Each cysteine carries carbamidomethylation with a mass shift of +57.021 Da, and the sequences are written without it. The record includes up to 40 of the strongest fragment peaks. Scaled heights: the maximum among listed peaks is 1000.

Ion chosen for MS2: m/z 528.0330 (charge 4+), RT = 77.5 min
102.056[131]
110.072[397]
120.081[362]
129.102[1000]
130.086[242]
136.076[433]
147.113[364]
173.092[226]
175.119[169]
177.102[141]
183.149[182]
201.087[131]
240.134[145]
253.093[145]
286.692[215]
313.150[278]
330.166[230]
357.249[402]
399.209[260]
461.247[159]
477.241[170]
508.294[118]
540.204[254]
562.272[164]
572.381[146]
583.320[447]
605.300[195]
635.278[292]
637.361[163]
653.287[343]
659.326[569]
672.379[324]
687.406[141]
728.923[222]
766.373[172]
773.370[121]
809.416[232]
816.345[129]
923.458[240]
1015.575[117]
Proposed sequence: AEHDSILAEKAEKDSKPIK, 99%
Molecular formula: C91H153N25O32
Theoretical neutral mass: 2108.1113 Da
Precursor error: -4.0 ppm
Share of listed intensity explained: 53%
Organism: Homo sapiens
Measured neutral mass: 2108.103 Da
Residues the ladder does not order: A1-E2, H3-S5, A8-K10, A11-K13, S15-K16, P17-I18
Assigned peaks:
  147.113 y1 +K
  357.249 y3 +PI
  572.381 y5 +SK
  286.692 y5^2+
  687.406 y6 +D
  1015.575 y9 +AEK
  508.294 y9^2+
  672.379 y12^2+ +AEK
  728.923 y13^2+ +L
  201.087 b2 +AE
  540.204 b5 +HDS
  653.287 b6 +I
  766.373 b7 +L
  129.102 y1-18
  130.086 y1-17
  635.278 b6-18
  173.092 a2
  253.093 internal-HD
  102.056 imm(E)
  110.072 imm(H)

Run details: Sample: Homo sapiens. Recorded for this sample: material: cell line; strain: PEO1. enzyme=trypsin. For these spectra the fragmentation method was HCD.